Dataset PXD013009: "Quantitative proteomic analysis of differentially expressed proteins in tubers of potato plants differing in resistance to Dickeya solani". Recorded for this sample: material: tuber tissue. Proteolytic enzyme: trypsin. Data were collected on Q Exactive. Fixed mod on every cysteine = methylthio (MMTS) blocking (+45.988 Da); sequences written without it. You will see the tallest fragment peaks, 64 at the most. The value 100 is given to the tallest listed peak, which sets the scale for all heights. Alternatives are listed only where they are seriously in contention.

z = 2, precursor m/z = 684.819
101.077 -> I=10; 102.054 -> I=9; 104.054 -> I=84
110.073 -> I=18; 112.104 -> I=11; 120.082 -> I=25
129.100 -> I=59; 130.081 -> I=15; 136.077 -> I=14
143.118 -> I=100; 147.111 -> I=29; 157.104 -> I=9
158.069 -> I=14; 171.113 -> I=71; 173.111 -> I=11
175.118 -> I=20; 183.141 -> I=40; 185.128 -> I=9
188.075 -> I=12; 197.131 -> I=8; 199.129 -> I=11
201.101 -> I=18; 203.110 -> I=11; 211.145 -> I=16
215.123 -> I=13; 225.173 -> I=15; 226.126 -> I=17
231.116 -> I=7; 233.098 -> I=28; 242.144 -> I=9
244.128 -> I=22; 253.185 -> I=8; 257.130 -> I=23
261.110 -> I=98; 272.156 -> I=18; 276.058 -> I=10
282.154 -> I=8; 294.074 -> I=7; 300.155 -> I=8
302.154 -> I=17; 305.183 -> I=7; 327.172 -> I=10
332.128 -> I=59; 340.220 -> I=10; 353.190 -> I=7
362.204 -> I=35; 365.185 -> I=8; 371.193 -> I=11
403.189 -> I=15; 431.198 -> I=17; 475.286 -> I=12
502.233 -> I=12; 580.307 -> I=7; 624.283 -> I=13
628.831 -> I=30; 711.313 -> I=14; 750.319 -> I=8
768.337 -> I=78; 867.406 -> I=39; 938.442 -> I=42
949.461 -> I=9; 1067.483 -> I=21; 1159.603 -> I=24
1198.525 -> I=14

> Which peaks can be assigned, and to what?
  147.111 y1
  362.204 y3
  475.286 y4
  624.283 y5
  711.313 y6
  768.337 y7
  867.406 y8
  938.442 y9
  1067.483 y10
  1198.525 y11
  171.113 b2
  302.154 b3
  431.198 b4
  502.233 b5
  129.100 y1-H2O
  244.128 y2-NH3
  750.319 y7-H2O
  143.118 a2
  231.116 internal VM
  300.155 internal EAV
  332.128 internal MEA
  102.054 imm. E
  104.054 imm. M

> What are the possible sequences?
AVMEAVGSCLTNK (confidence 99%)

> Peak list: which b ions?
b2, b3, b4 and b5.

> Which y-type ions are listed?
y1, y3, y4, y5, y6, y7, y8, y9, y10 and y11.